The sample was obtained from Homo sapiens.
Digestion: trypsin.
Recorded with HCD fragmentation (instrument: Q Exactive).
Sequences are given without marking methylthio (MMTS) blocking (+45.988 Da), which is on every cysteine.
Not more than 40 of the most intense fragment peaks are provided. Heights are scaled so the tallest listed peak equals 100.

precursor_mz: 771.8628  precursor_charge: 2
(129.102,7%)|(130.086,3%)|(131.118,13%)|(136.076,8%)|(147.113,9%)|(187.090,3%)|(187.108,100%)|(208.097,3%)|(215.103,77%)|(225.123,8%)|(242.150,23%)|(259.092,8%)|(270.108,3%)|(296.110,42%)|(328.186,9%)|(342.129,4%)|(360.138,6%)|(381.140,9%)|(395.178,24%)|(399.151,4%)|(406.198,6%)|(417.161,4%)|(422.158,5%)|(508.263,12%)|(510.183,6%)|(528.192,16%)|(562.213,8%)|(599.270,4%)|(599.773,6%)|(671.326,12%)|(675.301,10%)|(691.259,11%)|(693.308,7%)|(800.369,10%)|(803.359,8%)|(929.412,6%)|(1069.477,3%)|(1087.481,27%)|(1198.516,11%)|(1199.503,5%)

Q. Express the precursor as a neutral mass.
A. Multiplying (m/z − 1.00728) by 2 gives a neutral mass of 1541.711 Da.

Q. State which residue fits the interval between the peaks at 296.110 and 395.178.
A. The gap amounts to 99.068; the matching residue is valine (V) at residue mass 99.068.

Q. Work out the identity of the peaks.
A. y1-H2O at 129.102; y1-NH3 at 130.086; Y immonium at 136.076; y1 at 147.113; a2 at 187.108; b2 at 215.103; internal LQ at 242.150; internal EE at 259.092; y2 at 296.110; b3 at 328.186; internal TEE-H2O at 342.129; internal TEE at 360.138; y3 at 395.178; internal EYL at 406.198; internal GTEE at 417.161; internal EEY at 422.158; y4 at 508.263; y10-H2O++ at 599.270; y5 at 671.326; y6 at 800.369; y7 at 929.412; y9-H2O at 1069.477; y9 at 1087.481; y10-NH3 at 1198.516

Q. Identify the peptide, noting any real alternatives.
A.
* DVLQGTEEYLVCK: 99%

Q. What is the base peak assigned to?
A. That's a2 at m/z 187.108, in other words the first 2 residues (DV), charge 1+, minus CO.

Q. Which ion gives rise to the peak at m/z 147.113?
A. At m/z 147.113 the ion is y1, which denotes the last residue (K), charge 1+.

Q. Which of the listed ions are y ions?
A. y1, y2, y3, y4, y5, y6, y7 and y9.

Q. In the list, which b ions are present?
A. b2 and b3.